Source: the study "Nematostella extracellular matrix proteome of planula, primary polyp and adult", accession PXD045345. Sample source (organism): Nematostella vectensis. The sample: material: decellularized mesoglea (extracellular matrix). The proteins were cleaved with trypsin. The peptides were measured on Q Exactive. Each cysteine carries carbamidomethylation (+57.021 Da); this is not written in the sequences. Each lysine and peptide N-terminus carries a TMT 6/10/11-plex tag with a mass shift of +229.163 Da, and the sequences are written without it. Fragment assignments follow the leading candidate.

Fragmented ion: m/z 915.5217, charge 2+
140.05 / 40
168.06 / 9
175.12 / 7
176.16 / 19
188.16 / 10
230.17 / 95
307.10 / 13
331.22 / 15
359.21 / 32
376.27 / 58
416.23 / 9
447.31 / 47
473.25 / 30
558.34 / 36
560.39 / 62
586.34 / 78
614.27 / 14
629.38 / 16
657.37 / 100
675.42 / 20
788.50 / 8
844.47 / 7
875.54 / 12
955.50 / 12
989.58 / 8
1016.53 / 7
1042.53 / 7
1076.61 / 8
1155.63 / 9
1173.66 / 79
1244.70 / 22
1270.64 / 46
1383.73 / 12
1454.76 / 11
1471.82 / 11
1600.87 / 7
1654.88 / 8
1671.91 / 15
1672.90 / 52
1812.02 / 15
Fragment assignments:
230.17  intact tag
331.22  a1
359.21  b1
376.27  y1
416.23  b2
447.31  y2
473.25  b3
558.34  a4
560.39  y3
586.34  b4
614.27  int. PSNSLD
629.38  a5
657.37  b5
675.42  y4
788.50  y5
875.54  y6
955.50  b8
989.58  y7
1042.53  b9
1076.61  y8
1173.66  y9
1244.70  y10
1270.64  b11
1383.73  b12
1454.76  b13
1471.82  y13
Candidate: EGGLAPSNSLDIAK
Confidence: confident
Modifications: only the fixed ones | Precursor error: -0.6 ppm | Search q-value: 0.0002 | From protein: Glutathione transferase (NEMVEDRAFT_v1g162659, A7RTW9) | Neutral mass: 1829.029 Da | Order taken from the database: none